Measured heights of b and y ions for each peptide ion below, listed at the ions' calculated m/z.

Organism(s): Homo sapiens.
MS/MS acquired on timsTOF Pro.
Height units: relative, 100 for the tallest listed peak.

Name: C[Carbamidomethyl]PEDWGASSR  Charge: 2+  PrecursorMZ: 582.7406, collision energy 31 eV
(349.183; 52) y3
(387.133; 17) b3
(477.242; 96) y5
(663.321; 37) y6
(688.240; 42) b5
(778.348; 100) y7
(816.298; 33) b7
(903.330; 56) b8
(907.390; 43) y8
(1004.443; 28) y9

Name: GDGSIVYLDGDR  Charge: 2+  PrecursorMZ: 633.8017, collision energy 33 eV
(347.167; 23) y3
(430.193; 22) b5
(462.194; 51) y4
(575.278; 17) y5
(738.342; 67) y6
(837.410; 100) y7
(950.494; 43) y8
(1037.526; 29) y9

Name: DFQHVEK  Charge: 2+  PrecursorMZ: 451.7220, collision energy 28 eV
(276.155; 66) y2
(375.224; 87) y3
(512.283; 61) y4
(528.220; 53) b4
(627.289; 74) b5
(640.341; 100) y5
(756.331; 42) b6
(787.410; 57) y6